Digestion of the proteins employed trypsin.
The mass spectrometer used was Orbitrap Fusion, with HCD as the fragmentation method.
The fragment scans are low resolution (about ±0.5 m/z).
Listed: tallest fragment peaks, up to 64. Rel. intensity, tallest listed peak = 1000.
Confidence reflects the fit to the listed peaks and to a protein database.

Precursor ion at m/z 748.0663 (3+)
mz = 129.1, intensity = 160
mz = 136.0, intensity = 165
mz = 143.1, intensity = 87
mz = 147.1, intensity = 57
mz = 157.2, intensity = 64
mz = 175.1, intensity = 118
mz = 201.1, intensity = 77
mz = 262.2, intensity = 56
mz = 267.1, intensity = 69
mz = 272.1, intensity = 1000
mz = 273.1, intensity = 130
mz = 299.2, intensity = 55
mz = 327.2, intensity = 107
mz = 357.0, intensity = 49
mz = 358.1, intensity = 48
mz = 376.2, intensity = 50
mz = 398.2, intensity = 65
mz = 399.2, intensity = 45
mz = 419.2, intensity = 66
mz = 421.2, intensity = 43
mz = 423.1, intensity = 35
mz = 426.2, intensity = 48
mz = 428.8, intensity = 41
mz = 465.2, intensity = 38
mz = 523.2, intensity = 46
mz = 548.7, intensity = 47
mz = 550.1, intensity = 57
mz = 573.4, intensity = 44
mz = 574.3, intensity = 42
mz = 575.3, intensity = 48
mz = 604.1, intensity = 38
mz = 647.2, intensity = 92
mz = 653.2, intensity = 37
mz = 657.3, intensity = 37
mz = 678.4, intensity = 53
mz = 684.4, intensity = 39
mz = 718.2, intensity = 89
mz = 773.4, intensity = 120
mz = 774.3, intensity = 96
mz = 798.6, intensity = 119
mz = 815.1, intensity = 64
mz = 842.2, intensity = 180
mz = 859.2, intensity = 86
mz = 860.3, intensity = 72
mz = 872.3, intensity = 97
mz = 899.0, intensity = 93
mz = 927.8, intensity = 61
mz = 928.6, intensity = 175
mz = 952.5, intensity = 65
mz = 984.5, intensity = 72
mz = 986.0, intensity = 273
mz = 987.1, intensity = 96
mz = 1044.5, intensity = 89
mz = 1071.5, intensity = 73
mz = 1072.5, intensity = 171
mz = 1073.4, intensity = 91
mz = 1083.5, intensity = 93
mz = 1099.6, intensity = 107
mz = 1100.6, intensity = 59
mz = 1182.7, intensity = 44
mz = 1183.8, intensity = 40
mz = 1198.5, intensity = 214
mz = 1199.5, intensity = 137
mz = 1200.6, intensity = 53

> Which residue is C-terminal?
Arginine (R)

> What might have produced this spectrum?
{"DPIDRIIEFVPTKAPYDPR": 0.99}

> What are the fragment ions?
y1 at 175.1; y2 at 272.1; y4 at 550.1; y5 at 647.2; y6 at 718.2; y9 at 1044.5; b5(2+) at 299.2; b8 at 952.5; b9 at 1099.6; b10 at 1198.5; b14(2+) at 798.6; b16(2+) at 928.6; b17(2+) at 986.0; b4-18 at 423.1; imm(Y) at 136.0; b9+i at 1100.6; b10+i at 1199.5